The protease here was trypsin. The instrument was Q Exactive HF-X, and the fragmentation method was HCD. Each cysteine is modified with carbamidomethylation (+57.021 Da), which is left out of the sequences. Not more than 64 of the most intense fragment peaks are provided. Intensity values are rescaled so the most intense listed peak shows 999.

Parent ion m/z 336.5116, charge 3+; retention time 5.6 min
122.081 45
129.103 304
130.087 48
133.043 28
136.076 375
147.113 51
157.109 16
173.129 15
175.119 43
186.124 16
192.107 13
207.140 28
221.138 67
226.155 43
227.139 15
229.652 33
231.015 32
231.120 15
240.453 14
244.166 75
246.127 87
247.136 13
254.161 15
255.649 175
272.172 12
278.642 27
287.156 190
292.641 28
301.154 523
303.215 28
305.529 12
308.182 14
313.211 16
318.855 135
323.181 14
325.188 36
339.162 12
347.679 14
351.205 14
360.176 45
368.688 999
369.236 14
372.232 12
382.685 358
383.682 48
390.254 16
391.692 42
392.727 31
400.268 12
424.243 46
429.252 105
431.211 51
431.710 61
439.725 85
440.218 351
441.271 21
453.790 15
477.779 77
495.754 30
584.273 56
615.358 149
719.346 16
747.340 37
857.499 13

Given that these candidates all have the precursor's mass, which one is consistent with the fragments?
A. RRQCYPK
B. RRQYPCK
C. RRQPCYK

The answer is A. Matched b and y ions per candidate: 9 for A, 6 for B and 6 for C.

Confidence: high
Peak identities:
mz,ion
147.113,y(1)
244.166,y(2)
313.211,b(2)
157.109,b(2)^2
441.271,b(3)
221.138,b(3)^2
301.154,b(4)^2
382.685,b(5)^2
431.211,b(6)^2
129.103,y(1)-H2O
130.087,y(1)-NH3
226.155,y(2)-H2O
227.139,y(2)-NH3
424.243,b(3)-NH3
584.273,b(4)-NH3
292.641,b(4)-NH3^2
747.340,b(5)-NH3
133.043,imm. C(cam)
136.076,imm. Y